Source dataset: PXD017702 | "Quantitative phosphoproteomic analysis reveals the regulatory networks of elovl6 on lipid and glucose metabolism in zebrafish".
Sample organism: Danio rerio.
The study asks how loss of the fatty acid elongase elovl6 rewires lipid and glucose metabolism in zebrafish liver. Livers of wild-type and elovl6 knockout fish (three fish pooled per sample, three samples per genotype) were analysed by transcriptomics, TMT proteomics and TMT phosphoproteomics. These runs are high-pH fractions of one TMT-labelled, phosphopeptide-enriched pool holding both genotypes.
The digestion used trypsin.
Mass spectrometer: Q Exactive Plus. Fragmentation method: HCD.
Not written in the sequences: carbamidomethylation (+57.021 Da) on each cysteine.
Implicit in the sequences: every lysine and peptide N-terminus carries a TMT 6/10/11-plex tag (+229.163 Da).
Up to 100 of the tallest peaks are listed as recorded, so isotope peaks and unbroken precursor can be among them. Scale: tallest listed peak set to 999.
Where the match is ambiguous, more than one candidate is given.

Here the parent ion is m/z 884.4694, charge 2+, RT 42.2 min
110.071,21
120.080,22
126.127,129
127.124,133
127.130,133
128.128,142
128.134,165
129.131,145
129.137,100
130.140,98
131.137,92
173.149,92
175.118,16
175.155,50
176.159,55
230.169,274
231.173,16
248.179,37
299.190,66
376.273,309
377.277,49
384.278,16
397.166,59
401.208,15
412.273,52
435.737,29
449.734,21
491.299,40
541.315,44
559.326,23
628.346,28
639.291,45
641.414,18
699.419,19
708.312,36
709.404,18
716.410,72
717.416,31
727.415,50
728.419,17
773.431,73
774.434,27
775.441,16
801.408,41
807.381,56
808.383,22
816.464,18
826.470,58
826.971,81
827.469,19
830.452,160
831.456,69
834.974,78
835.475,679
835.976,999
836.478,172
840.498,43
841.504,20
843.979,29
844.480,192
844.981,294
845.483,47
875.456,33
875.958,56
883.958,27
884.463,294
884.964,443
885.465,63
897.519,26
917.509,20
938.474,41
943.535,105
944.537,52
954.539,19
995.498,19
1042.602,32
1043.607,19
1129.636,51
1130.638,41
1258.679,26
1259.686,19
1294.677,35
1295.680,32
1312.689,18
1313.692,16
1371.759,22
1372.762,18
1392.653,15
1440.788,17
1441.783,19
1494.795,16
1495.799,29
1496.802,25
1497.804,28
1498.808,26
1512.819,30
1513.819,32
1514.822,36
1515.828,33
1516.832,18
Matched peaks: 376.273 -> y1 +K; 491.299 -> y2 +D; 716.410 -> y4 +PQ; 773.431 -> y5 +G; 830.452 -> y6 +G; 943.535 -> y7 +L; 1042.602 -> y8 +V; 1129.636 -> y9 +S; 1258.679 -> y10 +E; 1371.759 -> y11 +L; 397.166 -> b1 +S(ph); 639.291 -> b3 +LE; 938.474 -> b6 +SVL; 995.498 -> b7 +G; 1392.653 -> b11; 412.273 -> b2-H3PO4; 541.315 -> b3-H3PO4; 628.346 -> b4-H3PO4; 708.312 -> b4-H2O; 727.415 -> b5-H3PO4; 807.381 -> b5-H2O; 840.498 -> b6-H3PO4; 897.519 -> b7-H3PO4; 954.539 -> b8-H3PO4; 1294.677 -> b11-H3PO4; 835.475 -> precursor-H3PO4++; 875.456 -> precursor-H2O++; 875.958 -> precursor-NH3++; 884.463 -> precursor++; 230.169 -> tag ion; 126.127 -> reporter; 127.124 -> reporter; 127.130 -> reporter; 128.128 -> reporter; 128.134 -> reporter; 129.131 -> reporter; 129.137 -> reporter; 130.140 -> reporter; 131.137 -> reporter; 231.173 -> tag ion 13C; 377.277 -> y1 13C; 717.416 -> y4 13C; 728.419 -> b5-H3PO4 13C; 774.434 -> y5 13C; 775.441 -> y5 13C2; 808.383 -> b5-H2O 13C; 831.456 -> y6 13C; 835.976 -> precursor-H3PO4++ 13C; 836.478 -> precursor-H3PO4++ 13C2; 841.504 -> b6-H3PO4 13C; 884.964 -> precursor++ 13C; 885.465 -> precursor++ 13C2; 944.537 -> y7 13C; 1043.607 -> y8 13C; 1130.638 -> y9 13C; 1259.686 -> y10 13C; 1295.680 -> b11-H3PO4 13C; 1372.762 -> y11 13C
Peptide: S(ph)LESVLGGPQDK (99%)
Modifications: phosphorylation on S1 | Calculated mass: 1766.9221 Da | Precursor mass error: +1.2 ppm | Intensity explained: 77% | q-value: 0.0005 | Protein: Non-receptor tyrosine-protein kinase TNK1 isoform X1 (tnk1, A0A8M2BJK0) | Measured neutral mass: 1766.924 Da